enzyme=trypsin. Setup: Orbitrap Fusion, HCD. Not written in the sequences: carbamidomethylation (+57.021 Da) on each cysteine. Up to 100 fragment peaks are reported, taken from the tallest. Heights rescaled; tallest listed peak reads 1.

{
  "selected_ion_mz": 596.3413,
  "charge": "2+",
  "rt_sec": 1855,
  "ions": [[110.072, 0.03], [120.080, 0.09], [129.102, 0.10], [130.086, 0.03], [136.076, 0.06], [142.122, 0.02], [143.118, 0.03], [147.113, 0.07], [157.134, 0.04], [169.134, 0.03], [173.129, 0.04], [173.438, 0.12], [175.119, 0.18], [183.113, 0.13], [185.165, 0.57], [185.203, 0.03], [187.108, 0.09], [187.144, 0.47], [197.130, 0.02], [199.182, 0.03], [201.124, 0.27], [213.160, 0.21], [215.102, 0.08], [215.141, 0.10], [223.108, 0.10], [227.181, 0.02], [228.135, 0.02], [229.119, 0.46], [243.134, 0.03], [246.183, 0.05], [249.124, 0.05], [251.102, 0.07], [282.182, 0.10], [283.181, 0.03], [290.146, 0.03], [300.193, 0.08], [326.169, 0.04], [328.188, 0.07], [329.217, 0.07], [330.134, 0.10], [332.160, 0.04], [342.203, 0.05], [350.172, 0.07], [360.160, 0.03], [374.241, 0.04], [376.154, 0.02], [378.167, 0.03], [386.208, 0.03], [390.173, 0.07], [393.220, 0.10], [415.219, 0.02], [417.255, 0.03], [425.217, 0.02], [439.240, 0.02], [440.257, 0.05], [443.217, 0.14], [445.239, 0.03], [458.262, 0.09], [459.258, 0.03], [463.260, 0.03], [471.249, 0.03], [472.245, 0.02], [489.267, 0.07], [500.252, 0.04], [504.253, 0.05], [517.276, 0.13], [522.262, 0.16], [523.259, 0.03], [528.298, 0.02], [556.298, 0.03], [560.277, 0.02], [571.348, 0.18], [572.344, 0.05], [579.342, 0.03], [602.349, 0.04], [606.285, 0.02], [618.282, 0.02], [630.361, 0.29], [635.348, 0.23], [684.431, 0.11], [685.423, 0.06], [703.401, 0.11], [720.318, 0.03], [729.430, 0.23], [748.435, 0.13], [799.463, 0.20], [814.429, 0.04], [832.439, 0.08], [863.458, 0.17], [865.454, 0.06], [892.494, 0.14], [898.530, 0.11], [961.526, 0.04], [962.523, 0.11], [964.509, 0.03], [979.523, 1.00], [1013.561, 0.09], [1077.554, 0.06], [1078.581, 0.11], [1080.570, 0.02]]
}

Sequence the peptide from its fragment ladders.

A precursor at m/z 596.3413 with charge 2+ means a neutral mass of 1190.668 Da.

The y series is read from the C-terminus and starts from water plus a proton (19.018):
y1 175.119: +156.101 = R
y2 290.146: +115.027 = D
y4 517.276: +227.130 = possibly A + R, or L/I + N, or Q + V
y5 630.361: +113.085 = L/I
y6 729.430: +99.069 = V
y7 892.494: +163.064 = Y
y8 979.523: +87.029 = S
y9 1078.581: +99.058 = V
How far from the last y ion to MH+? 113.09 = L/I

Stepping through the b ions from the N-terminus, beginning from a proton (1.007):
b2 213.160: +212.153 = possibly L/I + V
b3 300.193: +87.033 = S
b4 463.260: +163.067 = Y

The steps fix LVSYVL<gap 227.130>DR, where a mass stands for residues that they leave open. Any L could be I.

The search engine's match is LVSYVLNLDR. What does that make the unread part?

227.130: NL, 227.127 by calculation
Whole peptide: calculated 1190.666 Da, measured 1190.668.

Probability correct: 0.99
Peak identities:
ion	m/z
immonium Y	136.076
y_1	175.119
a_2	185.165
b_2	213.160
b_3-H2O	282.182
y_2	290.146
b_3	300.193
int VSY-H2O	332.160
int VSY	350.172
y_3-NH3	386.208
b_4-H2O	445.239
b_4	463.260
y_4-NH3	500.252
y_4	517.276
y_5	630.361
y_6	729.430
y_7	892.494
y_8-H2O	961.526
y_8	979.523
y_9	1078.581
Apparently also in the isolation window: LDVDIIEM[Oxidation]VK, charge 2, m/z 595.82; its peaks: y_1 147.113, b_2 229.119, y_2 246.183, b_3 328.188, y_3 393.220, b_4 443.217, y_4 522.262, b_5 556.298, y_5 635.348, y_6 748.435, y_7 863.458, y_8 962.523, y_9 1077.554